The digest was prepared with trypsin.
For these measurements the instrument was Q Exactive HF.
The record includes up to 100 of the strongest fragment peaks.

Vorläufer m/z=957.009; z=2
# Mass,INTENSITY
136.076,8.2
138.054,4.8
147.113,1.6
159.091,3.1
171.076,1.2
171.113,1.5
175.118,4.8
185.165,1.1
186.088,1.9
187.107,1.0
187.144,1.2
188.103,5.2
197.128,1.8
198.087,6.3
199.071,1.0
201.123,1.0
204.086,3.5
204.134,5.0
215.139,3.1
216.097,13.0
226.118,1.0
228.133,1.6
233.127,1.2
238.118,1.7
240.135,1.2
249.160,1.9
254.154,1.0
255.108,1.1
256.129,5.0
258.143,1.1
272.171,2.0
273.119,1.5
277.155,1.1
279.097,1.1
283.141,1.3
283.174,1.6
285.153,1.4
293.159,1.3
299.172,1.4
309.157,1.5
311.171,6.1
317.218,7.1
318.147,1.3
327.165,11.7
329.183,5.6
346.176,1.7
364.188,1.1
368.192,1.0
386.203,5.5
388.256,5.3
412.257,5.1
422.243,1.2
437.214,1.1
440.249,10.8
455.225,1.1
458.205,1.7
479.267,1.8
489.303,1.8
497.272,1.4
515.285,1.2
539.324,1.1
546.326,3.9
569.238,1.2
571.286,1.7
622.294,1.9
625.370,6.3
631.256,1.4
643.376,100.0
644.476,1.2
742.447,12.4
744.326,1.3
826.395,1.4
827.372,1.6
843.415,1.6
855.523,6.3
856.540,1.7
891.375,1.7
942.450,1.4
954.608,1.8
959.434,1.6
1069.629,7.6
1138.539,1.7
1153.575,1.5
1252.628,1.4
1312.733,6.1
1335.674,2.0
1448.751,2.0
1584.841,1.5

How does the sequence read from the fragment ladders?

The 2+ precursor ion, m/z 957.009, has neutral mass 1912.003 Da.

y series, C-terminal residue first, counted from water plus a proton (19.018):
y1 147.113: +128.095 = K
y2 204.134: +57.021 = G
y3 317.218: +113.084 = L/I
y4 388.256: +71.038 = A
y5 489.303: +101.047 = T
y6 546.326: +57.023 = G
y7 643.376: +97.050 = P
y8 742.447: +99.071 = V
y9 855.523: +113.076 = L/I
y10 954.608: +99.085 = V
y11 1069.629: +115.021 = D
y13 1312.733: +243.104 = a gap, perhaps D + K, or D + Q, or E + N, or G + W
y? 1584.841: +272.108 = a gap, left open
Delta (MH+ - last y): 328.17 = a gap, left open

b ladder, starting at 1.007 for a proton, read from the N-terminus:
b2 216.097: +215.090 = a gap, perhaps N + T, or Q + S
b3 329.183: +113.086 = L/I
b4 386.203: +57.020 = G
b? 959.434: +573.231 = a gap, left open

Across the two ladders, b 386.203 to the complement of y 1312.733: 215.08 = a gap, perhaps N + T, or Q + S

The steps fix [215.090]LG[215.08][243.104]DVLVPGTALGK, where a mass stands for residues that they leave open. L is written for L/I.

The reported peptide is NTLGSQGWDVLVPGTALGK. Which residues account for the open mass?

215.090 = NT (calculated 215.091)
215.08 = SQ (calculated 215.091)
243.104 = GW (calculated 243.101)
Total: 1912.005 Da calculated, 1912.003 Da from the precursor.

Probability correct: 99%
Matched peaks: y7 at 643.376, b2 at 216.097, y8 at 742.447, int PGTA at 327.165, int PGTAL at 440.249, y11 at 1069.629, y3 at 317.218, b2-18 at 198.087, y7-18 at 625.370, y9 at 855.523, y13 at 1312.733, b3-18 at 311.171, b3 at 329.183, b4 at 386.203, y4 at 388.256, a2 at 188.103, y2 at 204.134, int PGT at 256.129, y6 at 546.326, imm W at 159.091, int TL at 215.139, int QG at 186.088, y5 at 489.303, y10 at 954.608, int VP at 197.128, int PGT-18 at 238.118, int GWDV at 458.205, b9 at 959.434, y1 at 147.113, b8-17 at 827.372, y16 at 1584.841, int GSQ at 273.119, int LG at 171.113, b11-18 at 1153.575, b8-18 at 826.395, b12-18 at 1252.628, int PGTALG at 497.272, int TL-28 at 187.144, int LGS-18 at 240.135, b5-18 at 455.225, int LGS at 258.143, int GSQ-18 at 255.108, b4-18 at 368.192, b2-17 at 199.071, y2-17 at 187.107